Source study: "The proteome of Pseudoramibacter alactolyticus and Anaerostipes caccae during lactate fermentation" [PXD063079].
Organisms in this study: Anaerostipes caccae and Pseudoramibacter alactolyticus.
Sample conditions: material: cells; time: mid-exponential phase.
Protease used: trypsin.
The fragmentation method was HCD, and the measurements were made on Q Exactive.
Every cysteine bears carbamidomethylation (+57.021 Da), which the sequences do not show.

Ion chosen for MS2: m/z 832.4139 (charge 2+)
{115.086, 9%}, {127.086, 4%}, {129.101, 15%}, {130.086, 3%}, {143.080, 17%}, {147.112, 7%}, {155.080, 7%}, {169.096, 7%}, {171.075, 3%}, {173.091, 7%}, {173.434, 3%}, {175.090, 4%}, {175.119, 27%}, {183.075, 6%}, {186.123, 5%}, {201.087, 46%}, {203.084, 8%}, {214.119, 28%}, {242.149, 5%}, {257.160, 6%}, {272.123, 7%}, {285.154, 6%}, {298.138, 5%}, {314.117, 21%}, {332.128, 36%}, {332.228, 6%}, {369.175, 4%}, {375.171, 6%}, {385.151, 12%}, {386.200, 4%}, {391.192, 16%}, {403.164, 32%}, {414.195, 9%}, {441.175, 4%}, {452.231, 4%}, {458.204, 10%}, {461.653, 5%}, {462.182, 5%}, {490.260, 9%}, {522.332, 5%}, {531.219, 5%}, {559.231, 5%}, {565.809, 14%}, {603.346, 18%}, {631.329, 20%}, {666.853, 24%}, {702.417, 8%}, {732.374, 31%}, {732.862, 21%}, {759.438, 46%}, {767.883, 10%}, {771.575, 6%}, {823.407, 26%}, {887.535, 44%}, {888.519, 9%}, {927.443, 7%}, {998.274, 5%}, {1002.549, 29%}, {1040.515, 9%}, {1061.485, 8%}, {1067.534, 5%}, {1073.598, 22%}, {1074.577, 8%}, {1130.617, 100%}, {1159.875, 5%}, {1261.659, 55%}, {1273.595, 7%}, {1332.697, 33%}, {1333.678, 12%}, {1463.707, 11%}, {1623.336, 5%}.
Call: EAMAMGADKGVLVTDR
Posterior probability: 0.99
Elemental formula: C68H118N20O24S2
Matched intensity: 71%
Protein: Electron transfer flavoprotein small subunit (ANACAC_00252, B0M9N0)
Residues: 72-87
Neutral mass: 1662.813 Da
Assigned peaks:
173.091,a2
175.090,internal AM-28
175.119,y1
183.075,b2-18
186.123,internal KG
201.087,b2
203.084,internal AM
314.117,b3-18
332.128,b3
375.171,a4
385.151,b4-18
391.192,y3
403.164,b4
490.260,y4
565.809,y11(2+)
603.346,y5
631.329,y12(2+)
666.853,y13(2+)
702.417,y6
732.374,y14(2+)
759.438,y7
767.883,y15(2+)
823.407,parent-18(2+)
887.535,y8
1002.549,y9
1061.485,b11
1073.598,y10
1130.617,y11
1261.659,y12
1332.697,y13